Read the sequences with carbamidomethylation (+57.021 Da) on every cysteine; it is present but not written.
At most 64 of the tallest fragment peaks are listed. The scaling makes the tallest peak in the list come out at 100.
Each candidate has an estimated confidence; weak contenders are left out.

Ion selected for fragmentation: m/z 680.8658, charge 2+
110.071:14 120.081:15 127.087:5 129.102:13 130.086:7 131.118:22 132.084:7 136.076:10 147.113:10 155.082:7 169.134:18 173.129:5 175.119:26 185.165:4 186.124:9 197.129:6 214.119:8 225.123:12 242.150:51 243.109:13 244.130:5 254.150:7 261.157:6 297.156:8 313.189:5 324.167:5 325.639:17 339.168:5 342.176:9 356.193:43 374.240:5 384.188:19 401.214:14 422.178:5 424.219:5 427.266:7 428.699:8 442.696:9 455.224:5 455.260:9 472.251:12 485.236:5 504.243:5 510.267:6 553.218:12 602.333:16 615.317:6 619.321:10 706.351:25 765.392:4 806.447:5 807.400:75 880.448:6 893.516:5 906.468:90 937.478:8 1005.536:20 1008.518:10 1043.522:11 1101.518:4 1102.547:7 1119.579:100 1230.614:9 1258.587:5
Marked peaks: y1 +R = 175.119; y3 +PQ(+0.98) = 401.214; y4 +A = 472.251; y5 +F = 619.321; y6 +S = 706.351; y7 +T = 807.400; y8 +V = 906.468; y9 +V = 1005.536; y10 +N = 1119.579; b2 +IQ = 242.150; b3 +N = 356.193; b4 +V = 455.260; y3-NH3 = 384.188; y4-NH3 = 455.224; y10-NH3 = 1102.547; y11-NH3 = 1230.614; y11-H2O 2+ = 615.317; b2-NH3 = 225.123; b3-NH3 = 339.168; a4 = 427.266; int. NV-CO = 186.124; int. NV = 214.119; int. QN = 243.109; int. NVV = 313.189; int. QNV = 342.176; imm(F) = 120.081
Candidate: IQNVVTSFAPQ(+0.98)R
Posterior probability: 0.99
Mass error: +1.7 ppm; Bonds covered: 9 of 11; Species: Homo sapiens; Measured neutral mass: 1359.717 Da; Stretches of unproven order: I1-Q2, P10-Q11

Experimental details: organism=Homo sapiens. Sample conditions: clinical group: histologically normal; time: adult; material: urinary bladder; extract: basic reversed-phase peptide fractionation; method: basic reversed-phase fractionation, LTQ Orbitrap Elite; fraction: 17. Proteins were cut into peptides with trypsin. Spectra were acquired by HCD fragmentation.